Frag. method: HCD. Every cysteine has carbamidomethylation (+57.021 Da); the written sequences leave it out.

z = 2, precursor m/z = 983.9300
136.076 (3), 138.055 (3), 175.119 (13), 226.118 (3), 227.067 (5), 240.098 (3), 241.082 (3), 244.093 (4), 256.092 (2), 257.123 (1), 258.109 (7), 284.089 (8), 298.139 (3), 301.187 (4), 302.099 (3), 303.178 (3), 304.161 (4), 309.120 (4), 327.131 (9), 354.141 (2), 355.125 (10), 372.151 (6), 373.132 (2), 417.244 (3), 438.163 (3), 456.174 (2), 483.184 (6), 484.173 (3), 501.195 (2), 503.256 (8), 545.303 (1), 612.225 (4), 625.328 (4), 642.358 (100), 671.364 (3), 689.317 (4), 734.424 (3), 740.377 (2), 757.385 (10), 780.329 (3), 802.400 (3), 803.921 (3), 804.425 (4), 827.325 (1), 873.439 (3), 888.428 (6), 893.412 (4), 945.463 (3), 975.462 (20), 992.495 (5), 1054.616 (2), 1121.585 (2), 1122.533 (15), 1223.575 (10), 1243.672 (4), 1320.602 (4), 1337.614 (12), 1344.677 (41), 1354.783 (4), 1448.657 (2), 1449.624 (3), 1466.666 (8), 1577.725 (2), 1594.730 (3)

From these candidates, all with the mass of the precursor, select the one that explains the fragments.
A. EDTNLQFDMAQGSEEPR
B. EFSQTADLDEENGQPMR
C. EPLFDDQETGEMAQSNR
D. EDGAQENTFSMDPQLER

Option D, EDGAQENTFSMDPQLER. Matched fragment ions of the b and y series: 1 for A, 1 for B, 1 for C and 16 for D.

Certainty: 99%
Interpreted peaks:
- 642.358: y5
- 975.462: y8
- 1122.533: y9
- 175.119: y1
- 1337.614: y11
- 1223.575: y10
- 355.125: b4-H2O
- 757.385: y6
- 1466.666: y12
- 284.089: b3-H2O
- 258.109: int(QE)
- 483.184: b5-H2O
- 372.151: int(QEN)
- 888.428: y7
- 227.067: b2-H2O
- 244.093: int(EN)
- 304.161: y2
- 625.328: y5-NH3
- 612.225: b6-H2O
- 1320.602: y11-NH3
- 1594.730: y13
- 484.173: b5-NH3
- 1449.624: y12-NH3
- 302.099: b3
- 240.098: int(QE-H2O)
- 417.244: y3
- 226.118: int(PQ)
- 501.195: b5
- 1448.657: y12-H2O
- 354.141: int(QEN-H2O)
- 373.132: b4
- 257.123: int(GAQ)
- 827.325: b8-H2O
- 545.303: y4